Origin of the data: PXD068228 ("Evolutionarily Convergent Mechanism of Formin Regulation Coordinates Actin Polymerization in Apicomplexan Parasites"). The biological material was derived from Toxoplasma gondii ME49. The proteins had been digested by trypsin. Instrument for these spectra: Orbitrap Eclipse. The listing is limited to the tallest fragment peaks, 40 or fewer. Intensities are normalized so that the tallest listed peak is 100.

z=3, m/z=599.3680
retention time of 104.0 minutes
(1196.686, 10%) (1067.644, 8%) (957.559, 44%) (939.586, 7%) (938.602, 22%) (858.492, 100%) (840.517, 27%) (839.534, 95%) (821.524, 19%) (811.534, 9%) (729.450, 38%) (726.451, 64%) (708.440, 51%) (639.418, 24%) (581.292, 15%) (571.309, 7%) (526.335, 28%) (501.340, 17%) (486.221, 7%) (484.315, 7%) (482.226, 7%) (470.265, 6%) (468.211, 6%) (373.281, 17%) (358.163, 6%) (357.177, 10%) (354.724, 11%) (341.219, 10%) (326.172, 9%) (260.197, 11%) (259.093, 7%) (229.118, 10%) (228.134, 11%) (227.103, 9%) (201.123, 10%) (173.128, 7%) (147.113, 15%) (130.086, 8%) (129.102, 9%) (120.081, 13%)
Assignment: KGVLGALSLVEEVQLLK - 0.99
Theoretical neutral mass: 1795.0819 Da
Precursor error: +0.2 ppm
Share of listed intensity explained: 87%
Bonds covered: 11 of 16
Protein: Signal recognition particle subunit SRP68 (TGME49_258070, S8F3W3)
Species: Toxoplasma gondii
Peak annotations:
129.10	y1-H2O
130.09	y1-NH3
147.11	y1
173.13	internal LS-CO
201.12	internal LS
228.13	internal VQ
229.12	internal VE
259.09	internal EE
260.20	y2
341.22	internal VQL
354.72	b8-H2O^2+
357.18	internal EVQ
358.16	internal VEE
373.28	y3
484.32	y4-NH3
486.22	internal EEVQ
501.34	y4
526.34	b6
639.42	b7
708.44	b8-H2O
726.45	b8
729.45	y6
811.53	a9
821.52	b9-H2O
839.53	b9
858.49	y7
938.60	b10
957.56	y8
1067.64	b11
1196.69	b12